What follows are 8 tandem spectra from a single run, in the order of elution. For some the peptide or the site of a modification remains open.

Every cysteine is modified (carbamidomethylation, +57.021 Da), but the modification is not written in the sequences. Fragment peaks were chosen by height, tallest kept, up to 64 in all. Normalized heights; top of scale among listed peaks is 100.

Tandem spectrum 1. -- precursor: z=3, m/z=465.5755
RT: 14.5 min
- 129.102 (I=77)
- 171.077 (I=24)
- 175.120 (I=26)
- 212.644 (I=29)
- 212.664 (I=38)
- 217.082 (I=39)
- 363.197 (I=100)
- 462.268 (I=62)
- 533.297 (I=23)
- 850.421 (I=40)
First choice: TDTLKSESAVSTR (confidence 0.90)
Peak identities: y(1) = 175.120 | y(3) = 363.197 | y(4) = 462.268 | y(5) = 533.297 | b(2) = 217.082

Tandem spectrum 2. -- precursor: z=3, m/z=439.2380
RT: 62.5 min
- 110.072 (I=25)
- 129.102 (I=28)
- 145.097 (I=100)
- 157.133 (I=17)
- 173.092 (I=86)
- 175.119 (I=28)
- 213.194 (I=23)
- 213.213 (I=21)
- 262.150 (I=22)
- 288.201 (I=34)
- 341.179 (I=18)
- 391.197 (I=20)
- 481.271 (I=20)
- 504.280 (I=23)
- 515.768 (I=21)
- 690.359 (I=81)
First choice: TALPDKWLESR (confidence 0.99)
Peak identities: y(1) = 175.119 | y(2) = 262.150 | y(3) = 391.197 | y(4) = 504.280 | y(5) = 690.359 | y(8)(2+) = 515.768 | b(2) = 173.092 | a(2) = 145.097

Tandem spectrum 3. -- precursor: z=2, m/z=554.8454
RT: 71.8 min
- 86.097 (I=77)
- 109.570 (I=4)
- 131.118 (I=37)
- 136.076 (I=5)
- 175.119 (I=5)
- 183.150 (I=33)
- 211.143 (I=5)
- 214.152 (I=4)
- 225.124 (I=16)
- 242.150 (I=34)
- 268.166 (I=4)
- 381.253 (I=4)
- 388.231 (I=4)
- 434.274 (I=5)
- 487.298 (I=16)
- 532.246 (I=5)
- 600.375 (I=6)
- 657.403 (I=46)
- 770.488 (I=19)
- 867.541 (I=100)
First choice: LQPLGIVVNR (confidence 0.99)
Peak identities: y(1) = 175.119 | y(3) = 388.231 | y(4) = 487.298 | y(6) = 657.403 | y(7) = 770.488 | y(8) = 867.541 | y(8)(2+) = 434.274 | b(2) = 242.150 | b(2)-NH3 = 225.124 | a(2) = 214.152 | internal PL-CO = 183.150 | internal PL = 211.143 | internal PLG = 268.166 | internal PLGI = 381.253 | immonium L/I = 86.097

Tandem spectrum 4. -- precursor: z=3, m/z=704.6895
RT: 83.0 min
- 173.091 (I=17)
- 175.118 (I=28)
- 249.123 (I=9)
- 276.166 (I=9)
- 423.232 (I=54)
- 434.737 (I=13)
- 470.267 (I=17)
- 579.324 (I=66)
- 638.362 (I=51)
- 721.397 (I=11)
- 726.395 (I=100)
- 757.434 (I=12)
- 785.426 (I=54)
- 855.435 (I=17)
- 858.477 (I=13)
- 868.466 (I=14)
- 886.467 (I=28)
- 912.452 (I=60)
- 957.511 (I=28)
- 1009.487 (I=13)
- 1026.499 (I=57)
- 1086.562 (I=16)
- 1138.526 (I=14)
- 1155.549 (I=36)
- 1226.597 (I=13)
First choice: VVRDPAFTAENGEFGVFTR (confidence 0.99)
Peak identities: y(1) = 175.118 | y(2) = 276.166 | y(3) = 423.232 | y(5) = 579.324 | y(6) = 726.395 | y(7) = 855.435 | y(8) = 912.452 | y(9) = 1026.499 | y(10) = 1155.549 | y(11) = 1226.597 | b(4) = 470.267 | b(6) = 638.362 | b(7) = 785.426 | b(8) = 886.467 | b(9) = 957.511 | b(10) = 1086.562 | y(9)-NH3 = 1009.487 | y(10)-NH3 = 1138.526 | b(8)-H2O = 868.466 | b(8)-H2O(2+) = 434.737 | a(7) = 757.434 | a(8) = 858.477 | internal TA = 173.091 | internal FT = 249.123

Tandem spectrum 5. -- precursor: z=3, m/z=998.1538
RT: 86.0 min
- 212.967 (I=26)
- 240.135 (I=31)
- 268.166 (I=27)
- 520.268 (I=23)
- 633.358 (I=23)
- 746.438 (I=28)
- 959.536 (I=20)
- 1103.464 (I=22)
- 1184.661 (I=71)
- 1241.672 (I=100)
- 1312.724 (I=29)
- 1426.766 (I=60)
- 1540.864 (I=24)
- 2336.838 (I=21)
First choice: VPAAGSGDSTVCVYAMNAGPGANVLLGCKR (confidence 0.90)
Peak identities: y(4) = 520.268 | y(5) = 633.358 | y(6) = 746.438 | y(8) = 959.536 | y(11) = 1184.661 | y(12) = 1241.672 | y(13) = 1312.724 | y(14) = 1426.766 | b(3) = 268.166 | internal PAA = 240.135

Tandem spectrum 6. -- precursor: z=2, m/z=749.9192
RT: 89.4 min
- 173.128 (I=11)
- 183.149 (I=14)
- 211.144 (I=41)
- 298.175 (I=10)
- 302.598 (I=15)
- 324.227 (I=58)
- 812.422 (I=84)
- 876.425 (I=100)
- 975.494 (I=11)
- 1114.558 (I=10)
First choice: SLPLLVPM[Oxidation]SEIAGR (confidence 0.60)
Peak identities: y(8) = 876.425 | y(9) = 975.494 | b(3) = 298.175 | y(8)-CH4SO = 812.422 | a(2) = 173.128 | internal LPL = 324.227

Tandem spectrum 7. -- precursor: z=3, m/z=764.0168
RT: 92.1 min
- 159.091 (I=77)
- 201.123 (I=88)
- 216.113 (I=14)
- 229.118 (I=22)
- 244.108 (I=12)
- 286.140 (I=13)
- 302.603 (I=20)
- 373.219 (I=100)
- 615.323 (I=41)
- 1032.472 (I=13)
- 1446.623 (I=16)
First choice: DLGWTDEQQDDPFRVDPTR (confidence 0.60)
Peak identities: y(3) = 373.219 | b(2) = 229.118 | b(3) = 286.140 | a(2) = 201.123 | internal GW-CO = 216.113 | internal GW = 244.108 | internal PFRVD = 615.323 | immonium W = 159.091

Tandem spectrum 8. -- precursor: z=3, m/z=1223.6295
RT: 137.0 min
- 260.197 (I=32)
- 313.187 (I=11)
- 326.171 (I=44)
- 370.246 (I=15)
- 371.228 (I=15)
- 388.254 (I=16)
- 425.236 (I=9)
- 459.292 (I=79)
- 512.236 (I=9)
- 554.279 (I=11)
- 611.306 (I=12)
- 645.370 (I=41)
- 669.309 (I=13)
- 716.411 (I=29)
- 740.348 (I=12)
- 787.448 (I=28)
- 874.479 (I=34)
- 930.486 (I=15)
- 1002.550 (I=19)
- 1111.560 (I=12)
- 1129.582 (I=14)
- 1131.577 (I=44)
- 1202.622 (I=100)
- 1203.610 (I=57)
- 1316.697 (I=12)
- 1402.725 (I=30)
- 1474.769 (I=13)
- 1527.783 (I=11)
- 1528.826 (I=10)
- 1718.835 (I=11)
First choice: SLLSANSSAVQAIVGEPEVVEDASIAEQSAAWAQLK (confidence 0.90)
Peak identities: y(2) = 260.197 | y(3) = 388.254 | y(4) = 459.292 | y(5) = 645.370 | y(6) = 716.411 | y(7) = 787.448 | y(8) = 874.479 | y(9) = 1002.550 | y(10) = 1131.577 | y(11) = 1202.622 | y(13) = 1402.725 | b(10) = 930.486 | b(12) = 1129.582 | b(16) = 1527.783 | y(3)-H2O = 370.246 | y(3)-NH3 = 371.228 | b(12)-H2O = 1111.560 | internal QAI = 313.187 | internal PEV = 326.171 | internal PEVV = 425.236 | internal PEVVE = 554.279 | internal PEVVED = 669.309

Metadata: The specimen is from Microbacterium sp. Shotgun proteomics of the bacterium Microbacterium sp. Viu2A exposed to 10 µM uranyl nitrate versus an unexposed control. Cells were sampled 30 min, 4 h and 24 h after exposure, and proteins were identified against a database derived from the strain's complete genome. Digestion: trypsin. Run on Q Exactive HF.